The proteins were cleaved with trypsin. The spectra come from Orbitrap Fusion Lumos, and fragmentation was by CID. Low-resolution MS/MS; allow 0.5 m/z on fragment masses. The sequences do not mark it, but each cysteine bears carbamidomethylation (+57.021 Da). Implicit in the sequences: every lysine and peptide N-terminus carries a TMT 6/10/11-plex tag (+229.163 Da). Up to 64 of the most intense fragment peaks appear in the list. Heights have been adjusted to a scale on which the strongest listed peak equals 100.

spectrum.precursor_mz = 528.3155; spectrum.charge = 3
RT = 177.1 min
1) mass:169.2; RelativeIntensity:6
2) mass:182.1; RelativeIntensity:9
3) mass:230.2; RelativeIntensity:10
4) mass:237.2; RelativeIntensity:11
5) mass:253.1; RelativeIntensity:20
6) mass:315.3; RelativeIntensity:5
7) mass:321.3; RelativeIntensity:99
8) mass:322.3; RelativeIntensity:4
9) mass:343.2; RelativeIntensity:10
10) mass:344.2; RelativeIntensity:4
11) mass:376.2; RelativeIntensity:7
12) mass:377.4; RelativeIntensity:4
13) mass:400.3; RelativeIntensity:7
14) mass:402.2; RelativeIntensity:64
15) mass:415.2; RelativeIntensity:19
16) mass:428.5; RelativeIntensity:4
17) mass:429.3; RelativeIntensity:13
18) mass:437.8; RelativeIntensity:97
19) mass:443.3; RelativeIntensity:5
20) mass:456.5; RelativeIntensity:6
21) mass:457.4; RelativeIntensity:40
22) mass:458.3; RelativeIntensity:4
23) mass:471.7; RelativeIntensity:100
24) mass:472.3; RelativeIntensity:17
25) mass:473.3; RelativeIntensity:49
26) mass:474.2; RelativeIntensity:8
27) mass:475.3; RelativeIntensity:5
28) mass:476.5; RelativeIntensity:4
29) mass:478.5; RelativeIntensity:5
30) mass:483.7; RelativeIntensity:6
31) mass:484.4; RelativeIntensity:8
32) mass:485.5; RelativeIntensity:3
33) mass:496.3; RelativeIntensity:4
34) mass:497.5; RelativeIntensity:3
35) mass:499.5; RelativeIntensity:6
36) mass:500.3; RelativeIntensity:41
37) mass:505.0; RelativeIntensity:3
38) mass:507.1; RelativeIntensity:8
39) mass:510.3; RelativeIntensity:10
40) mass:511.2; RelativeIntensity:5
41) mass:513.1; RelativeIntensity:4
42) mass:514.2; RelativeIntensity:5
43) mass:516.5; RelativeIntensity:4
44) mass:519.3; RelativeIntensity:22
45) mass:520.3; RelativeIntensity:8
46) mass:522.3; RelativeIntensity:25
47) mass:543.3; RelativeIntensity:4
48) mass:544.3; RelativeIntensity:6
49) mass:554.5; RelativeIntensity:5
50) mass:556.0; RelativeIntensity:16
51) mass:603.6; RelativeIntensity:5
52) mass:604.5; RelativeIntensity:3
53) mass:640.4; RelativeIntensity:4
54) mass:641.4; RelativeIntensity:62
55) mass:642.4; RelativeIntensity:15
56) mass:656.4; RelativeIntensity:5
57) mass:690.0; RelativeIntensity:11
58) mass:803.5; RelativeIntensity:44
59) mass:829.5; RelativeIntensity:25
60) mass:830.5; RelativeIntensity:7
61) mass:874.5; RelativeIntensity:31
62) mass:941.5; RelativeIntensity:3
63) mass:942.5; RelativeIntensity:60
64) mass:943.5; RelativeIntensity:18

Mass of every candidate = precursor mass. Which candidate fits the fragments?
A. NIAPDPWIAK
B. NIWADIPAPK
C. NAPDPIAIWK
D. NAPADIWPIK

Choose B, NIWADIPAPK.

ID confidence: 99%
Interpreted peaks: 376.2 y1, 473.3 y2, 237.2 y2++, 544.3 y3, 641.4 y4, 321.3 y4++, 457.4 b2, 829.5 b5, 415.2 b5++, 942.5 b6, 471.7 b6++, 556.0 b8++, 429.3 a2, 522.3 precursor-H2O+++, 458.3 b2 M+1, 474.2 y2 M+1, 642.4 y4 M+1, 830.5 b5 M+1, 943.5 b6 M+1